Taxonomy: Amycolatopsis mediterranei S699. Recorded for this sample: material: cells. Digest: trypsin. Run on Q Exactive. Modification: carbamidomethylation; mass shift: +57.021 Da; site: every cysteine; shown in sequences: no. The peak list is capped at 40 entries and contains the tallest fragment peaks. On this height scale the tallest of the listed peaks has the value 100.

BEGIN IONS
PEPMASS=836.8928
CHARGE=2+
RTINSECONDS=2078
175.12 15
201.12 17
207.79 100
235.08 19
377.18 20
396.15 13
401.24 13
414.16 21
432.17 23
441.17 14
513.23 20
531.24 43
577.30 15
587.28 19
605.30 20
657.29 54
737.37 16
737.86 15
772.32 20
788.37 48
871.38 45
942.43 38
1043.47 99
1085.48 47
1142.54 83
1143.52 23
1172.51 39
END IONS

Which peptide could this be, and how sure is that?
1) SGATDVVTAVDHESER [99%]

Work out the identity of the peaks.
175.12 = y1+; 657.29 = y5+; 772.32 = y6+; 942.43 = y8+; 1043.47 = y9+; 1142.54 = y10+; 432.17 = b5+; 531.24 = b6+; 414.16 = b5-H2O+; 513.23 = b6-H2O+; 201.12 = int VT

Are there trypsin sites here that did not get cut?
No site was missed.

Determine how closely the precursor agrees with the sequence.
Error in ppm: +0.6 (calculated m/z 836.8923).

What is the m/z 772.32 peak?
Identity of m/z 772.32: y6+ - the last 6 residues (DHESER), charge 1+.

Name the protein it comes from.
Inositol-1-monophosphatase (RAM_13225, A0A9R0NUZ5), residues 45 to 60.